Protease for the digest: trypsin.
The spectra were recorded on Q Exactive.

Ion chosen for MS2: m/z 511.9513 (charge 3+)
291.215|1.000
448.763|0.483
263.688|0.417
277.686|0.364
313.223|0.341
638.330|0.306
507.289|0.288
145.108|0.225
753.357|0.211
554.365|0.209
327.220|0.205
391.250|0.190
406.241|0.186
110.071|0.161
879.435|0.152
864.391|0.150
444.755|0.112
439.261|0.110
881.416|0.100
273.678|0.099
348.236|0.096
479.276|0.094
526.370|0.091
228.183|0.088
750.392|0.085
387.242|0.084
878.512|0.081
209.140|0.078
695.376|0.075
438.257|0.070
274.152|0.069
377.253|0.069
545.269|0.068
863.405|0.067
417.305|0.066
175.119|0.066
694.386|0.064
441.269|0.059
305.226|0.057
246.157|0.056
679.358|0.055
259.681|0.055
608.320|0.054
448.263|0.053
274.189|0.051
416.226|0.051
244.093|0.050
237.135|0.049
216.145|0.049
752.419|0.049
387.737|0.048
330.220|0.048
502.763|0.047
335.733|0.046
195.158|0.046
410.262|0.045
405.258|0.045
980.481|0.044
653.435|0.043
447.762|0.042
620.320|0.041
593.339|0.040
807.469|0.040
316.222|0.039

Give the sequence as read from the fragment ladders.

The 3+ precursor ion, m/z 511.9513, has neutral mass 1532.832 Da.

y series, C-terminal residue first, counted from water plus a proton (19.018):
y1 291.215: +272.197 = K(+144.10)
y2 406.241: +115.026 = D
y3 507.289: +101.048 = T
y4 638.330: +131.041 = M
y5 753.357: +115.027 = D
y6 881.416: +128.059 = Q
y7 980.481: +99.065 = V
Step from the last y ion to MH+: 553.36 = perhaps H + K(+144.10), after taking off the terminal +144.10 (order unknown)

For the b series, read from the N-terminus and start from a proton (1.007):
b1 417.305: +416.298 = K(+144.10) with the terminal +144.10
b2 554.365: +137.060 = H
b3 653.435: +99.070 = V

It matches [+144.1021]-K[+144.1021]HVQDMTDK[+144.1021], which is 1532.835 Da by calculation.

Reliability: confident, 99%
Peaks accounted for: 291.215 y1, 448.763 b5++, 277.686 b2++, 638.330 y4, 507.289 y3, 145.108 whole tag, 753.357 y5, 554.365 b2, 327.220 b3++, 391.250 b4++, 406.241 y2, 110.071 Imm-H, 864.391 y6-NH3, 881.416 y6, 526.370 a2, 878.512 b5-H2O, 209.140 HV-CO internal, 863.405 y6-H2O, 417.305 b1, 274.189 y1-NH3, 244.093 QD internal, 237.135 HV internal, 980.481 y7, 653.435 b3, 620.320 y4-H2O